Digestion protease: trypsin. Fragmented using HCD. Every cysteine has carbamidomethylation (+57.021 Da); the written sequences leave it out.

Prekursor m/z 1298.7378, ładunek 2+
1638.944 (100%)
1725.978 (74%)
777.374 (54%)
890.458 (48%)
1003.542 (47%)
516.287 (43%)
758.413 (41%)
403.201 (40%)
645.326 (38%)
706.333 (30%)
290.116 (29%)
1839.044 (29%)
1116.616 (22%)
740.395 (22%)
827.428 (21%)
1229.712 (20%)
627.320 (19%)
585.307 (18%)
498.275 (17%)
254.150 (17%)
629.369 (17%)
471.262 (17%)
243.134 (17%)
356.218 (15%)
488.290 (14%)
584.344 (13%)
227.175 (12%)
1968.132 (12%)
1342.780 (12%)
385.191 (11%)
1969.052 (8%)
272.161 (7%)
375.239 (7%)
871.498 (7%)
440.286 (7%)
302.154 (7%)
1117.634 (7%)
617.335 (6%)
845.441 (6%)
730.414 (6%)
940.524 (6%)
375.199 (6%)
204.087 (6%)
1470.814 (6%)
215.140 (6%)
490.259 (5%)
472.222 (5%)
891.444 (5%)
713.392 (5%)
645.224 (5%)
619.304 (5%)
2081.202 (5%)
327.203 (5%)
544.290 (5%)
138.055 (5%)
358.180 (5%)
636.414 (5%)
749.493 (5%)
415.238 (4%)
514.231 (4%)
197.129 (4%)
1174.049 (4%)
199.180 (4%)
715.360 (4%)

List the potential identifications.
1) ITGMLLELSPAQLLLLLASEDSLR | 0.99

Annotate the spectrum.
375.239: y(3) +SLR
490.259: y(4) +D
619.304: y(5) +E
706.333: y(6) +S
777.374: y(7) +A
890.458: y(8) +L
1003.542: y(9) +L
1116.616: y(10) +L
1229.712: y(11) +L
1342.780: y(12) +L
1638.944: y(15) +PAQ
1725.978: y(16) +S
1839.044: y(17) +L
2081.202: y(19) +LE
215.140: b(2) +IT
272.161: b(3) +G
403.201: b(4) +M
516.287: b(5) +L
629.369: b(6) +L
758.413: b(7) +E
871.498: b(8) +L
197.129: b(2)-H2O
254.150: b(3)-H2O
385.191: b(4)-H2O
498.275: b(5)-H2O
740.395: b(7)-H2O
940.524: b(9)-H2O
488.290: a(5)
730.414: a(7)
199.180: internal LL-CO
227.175: internal LL
243.134: internal LE
290.116: internal TGM
302.154: internal GML
356.218: internal LLE
415.238: internal GMLL

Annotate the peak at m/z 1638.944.
Ion y(15) is the peak at m/z 1638.944: the last 15 residues (PAQLLLLLASEDSLR), charge 1+.

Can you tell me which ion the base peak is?
mz=1638.944; ion=y(15); description=the last 15 residues (PAQLLLLLASEDSLR), charge 1+

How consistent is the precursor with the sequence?
That is an error of +2.0 ppm, since the calculated m/z is 1298.7351.